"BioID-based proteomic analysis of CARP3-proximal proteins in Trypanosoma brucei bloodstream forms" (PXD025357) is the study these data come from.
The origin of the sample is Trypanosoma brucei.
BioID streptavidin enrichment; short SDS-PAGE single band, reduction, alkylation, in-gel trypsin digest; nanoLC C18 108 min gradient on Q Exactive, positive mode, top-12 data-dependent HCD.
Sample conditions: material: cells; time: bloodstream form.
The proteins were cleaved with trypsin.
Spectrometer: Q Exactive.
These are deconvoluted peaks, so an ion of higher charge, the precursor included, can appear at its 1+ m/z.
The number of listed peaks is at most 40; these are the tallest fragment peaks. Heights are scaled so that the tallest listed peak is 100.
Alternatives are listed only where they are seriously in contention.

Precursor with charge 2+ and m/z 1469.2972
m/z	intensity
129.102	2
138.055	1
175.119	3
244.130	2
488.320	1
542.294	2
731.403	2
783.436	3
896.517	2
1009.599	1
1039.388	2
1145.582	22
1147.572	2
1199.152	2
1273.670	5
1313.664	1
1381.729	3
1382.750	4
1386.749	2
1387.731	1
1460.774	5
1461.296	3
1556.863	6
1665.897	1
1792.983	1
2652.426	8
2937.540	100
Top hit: GIDKQGALLLEQDGIIKPWMGGEISLR - probable
Modifications: none | Monoisotopic mass: 2936.5794 Da | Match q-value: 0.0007 | Organism: Escherichia coli | Residues whose order the peaks leave open: G1-D3, K4-Q5, G6-L8, E11-D13, G14-I15, P18-M20, G21-E23, I24-L26
Fragment ions: 175.119 y1 | 488.320 y4 | 731.403 y7 | 1145.582 y10 | 1273.670 y11 | 1386.749 y12 | 1556.863 y14 | 2652.426 y24 | 542.294 b5 | 783.436 b8 | 896.517 b9 | 1009.599 b10 | 1381.729 b13 | 1460.774 precursor-NH3 2+